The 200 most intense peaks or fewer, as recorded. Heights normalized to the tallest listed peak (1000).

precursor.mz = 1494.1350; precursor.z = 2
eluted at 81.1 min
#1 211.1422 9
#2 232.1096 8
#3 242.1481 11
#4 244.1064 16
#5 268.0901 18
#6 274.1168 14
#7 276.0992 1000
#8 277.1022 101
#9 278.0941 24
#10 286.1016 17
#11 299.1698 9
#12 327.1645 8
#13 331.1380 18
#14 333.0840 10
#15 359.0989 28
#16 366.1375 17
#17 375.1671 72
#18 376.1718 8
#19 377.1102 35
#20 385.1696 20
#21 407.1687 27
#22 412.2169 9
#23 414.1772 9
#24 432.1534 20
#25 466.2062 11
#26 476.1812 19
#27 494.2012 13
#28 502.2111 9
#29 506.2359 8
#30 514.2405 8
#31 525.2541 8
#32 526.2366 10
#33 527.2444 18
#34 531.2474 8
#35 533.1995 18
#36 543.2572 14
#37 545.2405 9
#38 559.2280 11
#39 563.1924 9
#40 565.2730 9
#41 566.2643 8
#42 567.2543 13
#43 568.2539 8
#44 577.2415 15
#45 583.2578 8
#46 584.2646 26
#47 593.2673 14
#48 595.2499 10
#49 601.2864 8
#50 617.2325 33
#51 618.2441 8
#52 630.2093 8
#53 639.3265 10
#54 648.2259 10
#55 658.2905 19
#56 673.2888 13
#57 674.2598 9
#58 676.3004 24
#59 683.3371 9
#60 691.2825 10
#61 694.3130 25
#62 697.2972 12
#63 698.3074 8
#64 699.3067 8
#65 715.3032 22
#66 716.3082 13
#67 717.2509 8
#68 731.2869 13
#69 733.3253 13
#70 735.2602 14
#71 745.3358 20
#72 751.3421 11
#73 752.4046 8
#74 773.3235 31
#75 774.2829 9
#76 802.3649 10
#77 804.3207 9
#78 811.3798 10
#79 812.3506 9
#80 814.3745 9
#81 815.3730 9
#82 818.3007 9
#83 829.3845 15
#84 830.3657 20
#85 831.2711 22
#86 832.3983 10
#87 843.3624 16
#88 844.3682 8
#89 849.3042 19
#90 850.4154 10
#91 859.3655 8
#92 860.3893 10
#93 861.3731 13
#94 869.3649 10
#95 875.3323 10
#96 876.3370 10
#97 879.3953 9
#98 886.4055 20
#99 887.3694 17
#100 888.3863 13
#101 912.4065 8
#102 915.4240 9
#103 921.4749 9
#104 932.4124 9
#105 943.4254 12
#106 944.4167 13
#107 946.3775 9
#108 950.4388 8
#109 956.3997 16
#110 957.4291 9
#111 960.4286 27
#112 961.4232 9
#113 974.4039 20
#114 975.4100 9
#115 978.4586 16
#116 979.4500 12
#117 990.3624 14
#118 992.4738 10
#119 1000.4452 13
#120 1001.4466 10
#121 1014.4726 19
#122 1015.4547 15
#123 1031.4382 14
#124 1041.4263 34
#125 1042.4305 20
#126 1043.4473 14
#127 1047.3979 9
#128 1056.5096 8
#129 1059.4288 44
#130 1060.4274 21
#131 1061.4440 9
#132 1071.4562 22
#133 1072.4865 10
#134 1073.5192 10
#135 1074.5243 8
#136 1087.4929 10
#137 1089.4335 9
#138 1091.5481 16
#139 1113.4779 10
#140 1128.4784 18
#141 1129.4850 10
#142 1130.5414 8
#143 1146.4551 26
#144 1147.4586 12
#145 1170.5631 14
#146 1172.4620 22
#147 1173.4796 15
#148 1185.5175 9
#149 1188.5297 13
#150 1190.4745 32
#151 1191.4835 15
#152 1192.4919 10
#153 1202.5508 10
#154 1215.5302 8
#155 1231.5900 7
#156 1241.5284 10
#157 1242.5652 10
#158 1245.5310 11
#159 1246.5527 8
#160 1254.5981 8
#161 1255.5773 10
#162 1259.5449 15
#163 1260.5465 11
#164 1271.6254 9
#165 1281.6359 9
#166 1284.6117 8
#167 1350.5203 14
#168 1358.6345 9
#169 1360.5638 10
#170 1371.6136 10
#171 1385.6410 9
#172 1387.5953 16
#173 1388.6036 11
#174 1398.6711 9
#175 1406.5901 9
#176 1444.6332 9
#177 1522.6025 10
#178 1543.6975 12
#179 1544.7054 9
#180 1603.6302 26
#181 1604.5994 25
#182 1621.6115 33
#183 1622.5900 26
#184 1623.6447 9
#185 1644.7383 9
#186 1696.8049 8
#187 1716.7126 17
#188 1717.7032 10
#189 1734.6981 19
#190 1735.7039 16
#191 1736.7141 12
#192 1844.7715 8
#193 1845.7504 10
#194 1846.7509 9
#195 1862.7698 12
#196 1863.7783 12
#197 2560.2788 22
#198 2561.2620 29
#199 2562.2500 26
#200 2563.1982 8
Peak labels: y2 (276.0992), y2+i (277.1022), y3 (375.1671), b11 (1059.4288), b3 (377.1102), b11-H2O (1041.4263), b16 (1621.6115), b12 (1190.4745), b3-H2O (359.0989), int(WGY) (407.1687), b16-H2O (1603.6302), b12-H2O (1172.4620), b11+i (1060.4274), b11-H2O+i (1042.4305), int(C(cam)VGD) (432.1534), b17 (1734.6981), b9 (849.3042), b4 (476.1812), b5 (533.1995), int(SWG) (331.1380), b17-H2O (1716.7126), int(WG) (244.1064), b17+i (1735.7039), b12+i (1191.4835), b7 (735.2602), b13 (1350.5203), int(SW) (274.1168), a11 (1031.4382), int(SWGY) (494.2012), b18+i (1863.7783), b17+2i (1736.7141), b18 (1862.7698), int(LQ) (242.1481), b12+2i (1192.4919), b17-H2O+i (1717.7032), b6 (648.2259), b18-NH3 (1845.7504), y5 (595.2499), int(C(cam)DG) (333.0840), int(PL) (211.1422), b18-NH3+i (1846.7509), int(PLMC(cam)DG) (674.2598), int(PLMC(cam)) (502.2111), int(LQG) (299.1698), b18-H2O (1844.7715), y3+i (376.1718), b7-H2O (717.2509), int(WGYV) (506.2359), b6-H2O (630.2093)
What it could be:
1) DTC(cam)VGDSGGPLMC(cam)DGVLQGVTSWGYVPC(cam), probability 0.99
Modified residues: carbamidomethylation on C3, carbamidomethylation on C13 and carbamidomethylation on C28
Calculated monoisotopic mass: 2986.2606 Da
Intensity explained: 50%
Backbone bonds with an ion: 15 of 27
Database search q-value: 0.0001
Taxon: Homo sapiens
Measured neutral mass: 2986.255 Da
Specificity: one end was not made by the enzyme
Order taken from the database: D1-C3, P10-L11, D14-V16, G19-W23, G24-Y25, P27-C28

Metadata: Material from Homo sapiens was analysed. Sample details: material: saliva. Proteolysis: trypsin. Peptides were fragmented with HCD and the spectra were recorded on Q Exactive.